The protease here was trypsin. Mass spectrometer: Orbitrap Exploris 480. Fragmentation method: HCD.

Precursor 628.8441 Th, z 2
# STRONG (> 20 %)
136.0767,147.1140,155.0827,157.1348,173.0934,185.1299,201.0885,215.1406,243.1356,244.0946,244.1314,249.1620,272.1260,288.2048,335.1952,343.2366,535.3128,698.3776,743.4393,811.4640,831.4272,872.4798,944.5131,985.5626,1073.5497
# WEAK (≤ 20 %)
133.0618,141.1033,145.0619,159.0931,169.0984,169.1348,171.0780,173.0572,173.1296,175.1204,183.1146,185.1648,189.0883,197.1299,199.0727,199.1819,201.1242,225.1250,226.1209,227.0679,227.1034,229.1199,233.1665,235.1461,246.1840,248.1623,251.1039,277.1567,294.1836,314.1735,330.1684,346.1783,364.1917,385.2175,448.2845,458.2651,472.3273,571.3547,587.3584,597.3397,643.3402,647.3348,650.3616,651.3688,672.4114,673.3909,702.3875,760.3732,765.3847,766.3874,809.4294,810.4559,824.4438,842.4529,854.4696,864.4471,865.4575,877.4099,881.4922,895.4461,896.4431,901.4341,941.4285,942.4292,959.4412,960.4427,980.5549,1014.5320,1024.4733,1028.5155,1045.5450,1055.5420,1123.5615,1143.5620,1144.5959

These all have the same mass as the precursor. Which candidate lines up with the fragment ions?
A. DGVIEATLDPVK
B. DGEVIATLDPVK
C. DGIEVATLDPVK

Option: A; peptide: DGVIEATLDPVK. b and y ions matched in the spectrum: 10 for A, 7 for B and 7 for C.

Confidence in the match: 99%
Peak annotations:
147.11,y1
246.18,y2
343.24,y3
458.27,y4
571.35,y5
743.44,y7
872.48,y8
985.56,y9
173.06,b2
272.13,b3
854.47,y8-H2O
896.44,b9-H2O
145.06,a2
244.13,a3
314.17,internal IEA
330.17,internal TLD
Probably mixed in: AEAM[Oxidation]RPAQSILYSLSTK (3+, m/z 628.00): b2 201.09, y2 248.16, y3 335.20, y5 535.31, y6 698.38, y7 811.46